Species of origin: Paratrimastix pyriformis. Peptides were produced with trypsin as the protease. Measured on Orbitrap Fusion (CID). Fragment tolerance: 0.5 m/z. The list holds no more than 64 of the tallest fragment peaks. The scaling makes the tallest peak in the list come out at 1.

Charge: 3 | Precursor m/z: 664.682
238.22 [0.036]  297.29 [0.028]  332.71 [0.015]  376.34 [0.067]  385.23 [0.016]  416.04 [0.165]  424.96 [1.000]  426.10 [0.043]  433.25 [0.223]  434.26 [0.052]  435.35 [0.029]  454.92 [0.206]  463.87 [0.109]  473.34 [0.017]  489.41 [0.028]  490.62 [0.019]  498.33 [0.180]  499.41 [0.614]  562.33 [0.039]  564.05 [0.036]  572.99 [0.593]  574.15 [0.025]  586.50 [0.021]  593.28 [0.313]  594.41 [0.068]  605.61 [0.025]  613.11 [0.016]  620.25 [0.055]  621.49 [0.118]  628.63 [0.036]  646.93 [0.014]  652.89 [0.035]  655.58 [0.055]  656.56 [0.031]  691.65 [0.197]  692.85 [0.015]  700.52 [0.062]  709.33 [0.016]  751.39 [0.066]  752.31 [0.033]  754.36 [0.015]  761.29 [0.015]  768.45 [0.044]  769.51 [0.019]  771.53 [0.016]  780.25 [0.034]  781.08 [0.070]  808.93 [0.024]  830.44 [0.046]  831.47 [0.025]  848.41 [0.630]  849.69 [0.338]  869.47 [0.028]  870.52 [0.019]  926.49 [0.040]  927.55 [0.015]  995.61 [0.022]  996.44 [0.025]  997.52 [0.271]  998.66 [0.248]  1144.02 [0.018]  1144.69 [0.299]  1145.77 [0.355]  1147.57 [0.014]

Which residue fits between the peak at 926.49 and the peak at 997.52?
Gap: 71.03 | Match: alanine (A) | Residue mass: 71.04

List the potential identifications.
{"(+229.16)-DYFLTGAFPSAC(+57.02)GK(+229.16)": "99%"}

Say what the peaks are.
mz,ion
433.25,y2
593.28,y3
297.29,y3 2+
751.39,y5
848.41,y6
424.96,y6 2+
995.61,y7
498.33,y7 2+
562.33,y9 2+
768.45,b4
869.47,b5
926.49,b6
463.87,b6 2+
997.52,b7
499.41,b7 2+
1144.69,b8
572.99,b8 2+
621.49,b9 2+
700.52,b11 2+
808.93,b13 2+
830.44,y6-H2O
691.65,b11-H2O 2+
434.26,y2 isotope
594.41,y3 isotope
752.31,y5 isotope
769.51,b4 isotope
870.52,b5 isotope
927.55,b6 isotope

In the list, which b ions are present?
b4, b5, b6, b7, b8, b9, b11 and b13.

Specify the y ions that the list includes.
y2, y3, y5, y6, y7 and y9.

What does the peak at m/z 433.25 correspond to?
m/z 433.25: y2, the last 2 residues (GK), charge 1+.